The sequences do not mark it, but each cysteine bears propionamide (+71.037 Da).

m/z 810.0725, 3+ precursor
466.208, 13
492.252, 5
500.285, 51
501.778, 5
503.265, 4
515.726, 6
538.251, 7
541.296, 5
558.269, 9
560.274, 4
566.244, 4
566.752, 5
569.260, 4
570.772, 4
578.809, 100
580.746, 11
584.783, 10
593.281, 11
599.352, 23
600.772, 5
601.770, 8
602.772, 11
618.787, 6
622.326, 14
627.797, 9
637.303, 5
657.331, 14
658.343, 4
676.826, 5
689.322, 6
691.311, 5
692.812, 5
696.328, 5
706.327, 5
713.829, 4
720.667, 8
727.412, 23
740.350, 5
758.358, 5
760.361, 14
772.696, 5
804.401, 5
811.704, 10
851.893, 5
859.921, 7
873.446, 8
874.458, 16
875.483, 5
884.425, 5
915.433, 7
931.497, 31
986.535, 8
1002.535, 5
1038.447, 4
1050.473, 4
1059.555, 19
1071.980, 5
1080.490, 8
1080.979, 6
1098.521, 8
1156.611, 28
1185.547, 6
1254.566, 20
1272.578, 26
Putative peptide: VITTHTSGWDSSPGAGFQVPEVR [0.90]
Molecular formula: C107H162N30O35 | Cleavages seen: 10 of 22 | Species: Homo sapiens | Precursor neutral mass: 2427.196 Da | Residues the ladder does not order: V1-W9, G16-F17, P20-R23
Explained peaks: 500.285 y4; 599.352 y5; 727.412 y6; 931.497 y8; 1002.535 y9; 501.778 y9++; 1059.555 y10; 1156.611 y11; 578.809 y11++; 622.326 y12++; 492.252 b9++; 1098.521 b10; 1185.547 b11; 593.281 b11++; 1272.578 b12; 713.829 b14++; 915.433 b18++; 657.331 y13-NH3++; 1254.566 b12-H2O; 627.797 b12-H2O++; 740.350 b15-H2O++; 804.401 parent-NH3+++; 558.269 int. PGAGFQ

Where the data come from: The sample originates from Homo sapiens. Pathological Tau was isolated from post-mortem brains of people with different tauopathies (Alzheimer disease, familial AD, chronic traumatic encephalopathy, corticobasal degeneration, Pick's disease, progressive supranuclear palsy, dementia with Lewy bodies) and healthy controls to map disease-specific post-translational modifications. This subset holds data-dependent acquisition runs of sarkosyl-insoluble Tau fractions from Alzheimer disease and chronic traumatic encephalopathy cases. Sample details: material: cerebral cortex; clinical group: Alzheimer disease; extract: sarkosyl-insoluble fraction. The proteins were cleaved with trypsin. Data were collected on timsTOF Pro.